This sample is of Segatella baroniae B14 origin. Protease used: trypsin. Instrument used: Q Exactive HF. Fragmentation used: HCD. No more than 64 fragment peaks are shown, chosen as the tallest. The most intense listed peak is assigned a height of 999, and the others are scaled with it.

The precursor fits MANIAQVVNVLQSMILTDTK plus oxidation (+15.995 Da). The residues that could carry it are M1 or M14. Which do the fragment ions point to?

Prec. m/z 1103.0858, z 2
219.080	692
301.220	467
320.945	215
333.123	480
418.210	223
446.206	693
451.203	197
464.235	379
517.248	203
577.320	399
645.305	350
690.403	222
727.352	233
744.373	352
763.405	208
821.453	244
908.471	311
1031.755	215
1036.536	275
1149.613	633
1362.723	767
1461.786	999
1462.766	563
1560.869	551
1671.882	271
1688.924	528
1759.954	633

b4 at 446.206, y12 at 1362.723 and y13 at 1461.786 can be explained by M1 but not by M14. Answer: M1 (M[+15.9949]ANIAQVVNVLQSMILTDTK).

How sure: very high
Peak annotations:
1461.786 y13
1362.723 y12
446.206 b4
219.080 b2
1149.613 y10
1759.954 y16
1560.869 y14
1688.924 y15
333.123 b3
577.320 y5
464.235 y4
744.373 b7
645.305 b6
908.471 y8
1036.536 y9
1671.882 y15-NH3
821.453 y7
727.352 b7-NH3
418.210 a4
690.403 y6
517.248 b5